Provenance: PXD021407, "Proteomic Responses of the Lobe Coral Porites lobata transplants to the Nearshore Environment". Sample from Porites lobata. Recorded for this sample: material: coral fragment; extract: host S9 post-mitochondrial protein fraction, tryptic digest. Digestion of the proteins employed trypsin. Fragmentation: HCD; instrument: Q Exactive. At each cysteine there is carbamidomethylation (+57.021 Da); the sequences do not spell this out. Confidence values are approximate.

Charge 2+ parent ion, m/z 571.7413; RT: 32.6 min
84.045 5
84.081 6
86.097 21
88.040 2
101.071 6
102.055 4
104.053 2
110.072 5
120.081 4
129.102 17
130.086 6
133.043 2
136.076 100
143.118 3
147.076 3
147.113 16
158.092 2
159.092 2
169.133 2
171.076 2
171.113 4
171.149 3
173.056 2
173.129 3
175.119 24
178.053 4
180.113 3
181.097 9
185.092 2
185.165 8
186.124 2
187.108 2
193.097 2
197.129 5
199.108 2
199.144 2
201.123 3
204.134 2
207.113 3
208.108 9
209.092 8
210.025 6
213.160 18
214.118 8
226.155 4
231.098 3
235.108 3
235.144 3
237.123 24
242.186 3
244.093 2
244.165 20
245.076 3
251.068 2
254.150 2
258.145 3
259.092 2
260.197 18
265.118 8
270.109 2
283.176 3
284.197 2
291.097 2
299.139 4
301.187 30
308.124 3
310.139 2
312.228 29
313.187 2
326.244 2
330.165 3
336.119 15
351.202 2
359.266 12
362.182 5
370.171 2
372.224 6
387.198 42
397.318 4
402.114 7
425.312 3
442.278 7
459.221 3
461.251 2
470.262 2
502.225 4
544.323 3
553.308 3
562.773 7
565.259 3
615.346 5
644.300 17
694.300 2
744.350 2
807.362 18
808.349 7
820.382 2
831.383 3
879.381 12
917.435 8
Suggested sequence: DGYYAADPDR [98%]
Theoretical neutral mass: 1141.4676 Da | Mass error: +0.4 ppm | Share of listed intensity explained: 31% | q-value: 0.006 | Protein: Galactokinase (PLOB_00003327, A0ABN8Q7D4) | Observed mass: 1141.468 Da
Ions assigned: y1 = 175.119; y3 = 387.198; y4 = 502.225; y6 = 644.300; y7 = 807.362; b2 = 173.056; b3 = 336.119; y1-NH3 = 158.092; y3-NH3 = 370.171; a1 = 88.040; a3 = 308.124; imm Y = 136.076